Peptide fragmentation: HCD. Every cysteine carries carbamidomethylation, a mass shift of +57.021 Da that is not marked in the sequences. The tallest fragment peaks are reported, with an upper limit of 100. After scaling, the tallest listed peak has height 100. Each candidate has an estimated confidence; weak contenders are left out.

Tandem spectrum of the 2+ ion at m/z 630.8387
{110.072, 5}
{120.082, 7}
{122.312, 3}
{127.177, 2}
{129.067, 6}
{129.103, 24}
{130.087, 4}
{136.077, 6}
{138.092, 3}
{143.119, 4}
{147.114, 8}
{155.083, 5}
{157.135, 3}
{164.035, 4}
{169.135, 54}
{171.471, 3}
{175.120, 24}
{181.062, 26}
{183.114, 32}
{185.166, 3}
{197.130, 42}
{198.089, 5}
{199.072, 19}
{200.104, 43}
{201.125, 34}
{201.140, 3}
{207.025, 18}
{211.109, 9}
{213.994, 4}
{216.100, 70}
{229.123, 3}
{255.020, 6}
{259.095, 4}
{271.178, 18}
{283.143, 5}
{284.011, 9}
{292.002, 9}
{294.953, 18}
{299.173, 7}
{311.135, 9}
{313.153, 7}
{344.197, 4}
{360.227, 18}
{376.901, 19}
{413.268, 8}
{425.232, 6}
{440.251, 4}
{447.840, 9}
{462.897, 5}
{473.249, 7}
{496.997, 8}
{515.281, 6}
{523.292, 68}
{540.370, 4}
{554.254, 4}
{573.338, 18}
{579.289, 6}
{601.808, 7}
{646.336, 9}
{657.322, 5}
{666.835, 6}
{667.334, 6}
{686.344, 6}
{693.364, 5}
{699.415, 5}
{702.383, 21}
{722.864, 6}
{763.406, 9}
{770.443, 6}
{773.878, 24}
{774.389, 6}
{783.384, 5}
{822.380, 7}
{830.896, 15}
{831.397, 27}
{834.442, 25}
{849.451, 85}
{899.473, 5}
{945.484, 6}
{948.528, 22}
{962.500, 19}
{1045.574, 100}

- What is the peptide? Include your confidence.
  - SQPVFENVNVK [0.99]

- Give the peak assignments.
  F immonium 120.08; y1-H2O 129.10; y1-NH3 130.09; y1 147.11; b2-H2O 198.09; b2-NH3 199.07; b2 216.10; b3 313.15; PVF internal 344.20; y3 360.23; y7²⁺ 425.23; y9²⁺ 523.29; y5 573.34; y6 702.38; y7 849.45; y8 948.53; y9 1045.57

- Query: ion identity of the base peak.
  Peak m/z 1045.574 -> y9: the last 9 residues (PVFENVNVK), charge 1+.